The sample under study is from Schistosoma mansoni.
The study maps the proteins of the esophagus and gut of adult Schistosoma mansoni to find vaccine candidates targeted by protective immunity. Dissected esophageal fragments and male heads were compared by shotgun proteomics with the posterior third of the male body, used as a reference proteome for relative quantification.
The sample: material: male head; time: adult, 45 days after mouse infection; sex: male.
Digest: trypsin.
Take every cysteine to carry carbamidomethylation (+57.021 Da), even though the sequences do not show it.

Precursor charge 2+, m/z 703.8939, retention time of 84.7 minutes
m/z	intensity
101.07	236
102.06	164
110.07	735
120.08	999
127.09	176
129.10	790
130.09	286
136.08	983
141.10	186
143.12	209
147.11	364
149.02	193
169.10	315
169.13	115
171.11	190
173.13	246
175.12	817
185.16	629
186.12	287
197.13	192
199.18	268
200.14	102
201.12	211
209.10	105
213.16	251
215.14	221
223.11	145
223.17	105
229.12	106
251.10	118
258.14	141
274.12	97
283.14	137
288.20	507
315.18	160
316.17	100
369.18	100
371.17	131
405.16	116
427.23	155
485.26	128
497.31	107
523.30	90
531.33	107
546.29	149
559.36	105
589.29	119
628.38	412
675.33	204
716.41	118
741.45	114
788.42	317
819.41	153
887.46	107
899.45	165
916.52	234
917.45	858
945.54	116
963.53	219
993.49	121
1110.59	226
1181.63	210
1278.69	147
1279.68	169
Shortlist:
* KPAFFQEGTILR, confident
PTMs: none | Elemental formula: C66H103N17O17 | Calculated mass: 1405.7718 Da | Precursor error: +1.0 ppm | Matched intensity: 25% | Bonds covered: 7 of 11 | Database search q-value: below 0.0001 | Residues whose order the peaks leave open: F5-E7, G8-I10
Fragment assignments:
- 101.07: imm Q
- 102.06: imm E
- 120.08: imm F
- 175.12: y1
- 288.20: y2
- 316.17: int(PAF)
- 427.23: b4-NH3
- 559.36: y5
- 963.53: y8
- 1110.59: y9
- 1181.63: y10
- 1278.69: y11
- 1279.68: y11 iso1